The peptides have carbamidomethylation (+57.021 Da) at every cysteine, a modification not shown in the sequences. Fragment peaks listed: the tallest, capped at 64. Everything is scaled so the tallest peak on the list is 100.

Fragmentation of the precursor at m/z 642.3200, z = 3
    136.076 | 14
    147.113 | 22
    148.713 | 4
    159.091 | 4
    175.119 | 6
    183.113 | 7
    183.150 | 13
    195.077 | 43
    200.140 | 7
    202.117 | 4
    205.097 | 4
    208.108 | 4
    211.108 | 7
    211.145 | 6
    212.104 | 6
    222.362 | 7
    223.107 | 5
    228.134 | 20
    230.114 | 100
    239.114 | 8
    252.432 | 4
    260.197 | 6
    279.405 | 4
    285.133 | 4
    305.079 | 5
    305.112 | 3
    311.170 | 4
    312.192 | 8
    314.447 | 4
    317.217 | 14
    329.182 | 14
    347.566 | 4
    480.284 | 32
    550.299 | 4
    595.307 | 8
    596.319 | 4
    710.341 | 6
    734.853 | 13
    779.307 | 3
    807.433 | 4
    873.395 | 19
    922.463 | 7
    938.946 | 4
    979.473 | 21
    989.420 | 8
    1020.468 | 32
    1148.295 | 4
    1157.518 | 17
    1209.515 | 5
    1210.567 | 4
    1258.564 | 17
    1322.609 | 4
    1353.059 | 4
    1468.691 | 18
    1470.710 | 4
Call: TQVQPLTHFYDDYGLK, probability 0.99
Mods: none
Molecular formula: C89H129N21O27
Share of listed intensity explained: 69%
Bond coverage: 13 of 15
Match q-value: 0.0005
Protein match: Presequence protease, mitochondrial (SMACR_03974, A0A8S9A2H5)
Precursor neutral mass: 1923.938 Da
Residues whose order the peaks leave open: T1-Q2, P5-L6
Assignments:
  230.11 b(2)
  1020.47 y(8)
  480.28 y(4)
  147.11 y(1)
  228.13 int. QV
  873.40 y(7)
  1468.69 y(12)
  1258.56 y(10)
  1157.52 y(9)
  329.18 b(3)
  136.08 imm. Y
  317.22 y(3)
  734.85 y(12)++
  183.15 int. PL-CO
  595.31 y(5)
  239.11 int. TH
  312.19 int. PLT
  200.14 int. QV-CO
  260.20 y(2)
  212.10 b(2)-H2O
  211.15 int. PL
  710.34 y(6)
  285.13 int. HF
  202.12 a(2)
  311.17 b(3)-H2O
  596.32 int. PLTHF

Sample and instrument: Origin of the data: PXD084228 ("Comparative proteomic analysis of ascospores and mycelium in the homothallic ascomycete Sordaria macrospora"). Origin (species): Sordaria macrospora. Sample details: genotype: wild type; medium: SWG medium. Protease used: trypsin. Spectra from Q Exactive HF, fragmentation method HCD.